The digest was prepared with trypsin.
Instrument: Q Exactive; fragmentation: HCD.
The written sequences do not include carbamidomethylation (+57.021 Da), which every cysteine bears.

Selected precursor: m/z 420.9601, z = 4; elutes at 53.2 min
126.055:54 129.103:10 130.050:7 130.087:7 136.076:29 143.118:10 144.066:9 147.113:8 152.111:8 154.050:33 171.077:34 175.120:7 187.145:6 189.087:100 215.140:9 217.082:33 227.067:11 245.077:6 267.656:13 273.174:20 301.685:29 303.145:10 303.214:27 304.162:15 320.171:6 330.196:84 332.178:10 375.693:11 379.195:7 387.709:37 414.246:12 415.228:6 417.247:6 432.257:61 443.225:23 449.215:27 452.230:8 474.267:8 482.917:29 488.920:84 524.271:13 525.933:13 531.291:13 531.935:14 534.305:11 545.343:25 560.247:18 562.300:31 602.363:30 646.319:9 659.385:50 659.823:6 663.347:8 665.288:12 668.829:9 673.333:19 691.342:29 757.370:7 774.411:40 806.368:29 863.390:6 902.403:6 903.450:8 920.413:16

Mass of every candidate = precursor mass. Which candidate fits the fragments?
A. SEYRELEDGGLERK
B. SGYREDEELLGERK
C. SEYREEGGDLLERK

SEYRELEDGGLERK, choice A. The number of matched b and y ions is 18 for A, 7 for B and 10 for C.

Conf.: 99%
Interpreted peaks:
mz,ion
129.103,y1-H2O
130.087,y1-NH3
136.076,Y immonium
147.113,y1
152.111,y2(2+)
189.087,a2
217.082,b2
227.067,int. ED-H2O
245.077,int. ED
273.174,y4(2+)
301.685,y5(2+)
303.214,y2
320.171,int. YR
330.196,y6(2+)
379.195,y7-NH3(2+)
387.709,y7(2+)
414.246,y3-H2O
415.228,y3-NH3
432.257,y3
443.225,y8-H2O(2+)
449.215,int. EYR
452.230,y8(2+)
488.920,y12(3+)
531.935,y13(3+)
545.343,y4
562.300,int. YREL
602.363,y5
659.385,y6
665.288,b5
774.411,y7
903.450,y8